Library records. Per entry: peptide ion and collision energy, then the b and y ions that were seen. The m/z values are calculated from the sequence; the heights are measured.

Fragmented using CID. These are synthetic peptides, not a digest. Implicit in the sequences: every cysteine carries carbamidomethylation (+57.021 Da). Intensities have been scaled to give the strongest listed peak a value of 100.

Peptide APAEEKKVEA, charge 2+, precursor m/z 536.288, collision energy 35
169.097 6 b2
219.098 3 y2
240.134 3 b3
369.177 6 b4
377.708 1 b7++
427.243 10 b8++
446.261 3 y4
452.243 21 y8++
491.764 45 b9++
498.219 5 b5
500.769 100 y9++
574.356 8 y5
626.314 2 b6
703.398 9 y6
754.409 5 b7
832.441 8 y7
853.478 15 b8
903.478 16 y8
1000.531 1 y9

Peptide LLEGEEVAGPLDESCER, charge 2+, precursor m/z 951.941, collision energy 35
304.162 1 y2
356.218 1 b3
413.239 1 b4
464.192 2 y3
503.219 2 y8++
542.282 4 b5
551.224 6 y4
567.248 1 y10++
671.325 7 b6
680.267 8 y5
681.304 1 y12++
745.825 1 y13++
770.393 20 b7
774.336 3 y14++
795.294 10 y6
838.857 12 y15++
841.430 38 b8
895.399 2 y16++
898.452 19 b9
908.378 4 y7
995.504 1 b10
1005.431 43 y8
1062.452 100 y9
1108.589 5 b11
1133.489 67 y10
1223.615 5 b12
1232.558 16 y11
1352.658 4 b13
1361.600 7 y12
1439.690 2 b14
1490.643 1 y13
1547.664 3 y14
1599.721 1 b15
1676.707 1 y15
1728.763 1 b16

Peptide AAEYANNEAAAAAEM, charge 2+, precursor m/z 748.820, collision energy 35
272.124 15 b3
279.101 18 y2
350.138 34 y3
421.175 36 y4
435.187 11 b4
492.212 30 y5
506.225 16 b5
563.249 34 y6
620.267 22 b6
634.286 39 y7
734.310 22 b7
763.329 9 y8
863.353 23 b8
877.372 22 y9
934.390 29 b9
991.415 25 y10
1005.427 48 b10
1062.452 13 y11
1076.464 94 b11
1147.501 100 b12
1218.539 78 b13
1225.515 14 y12
1347.581 10 b14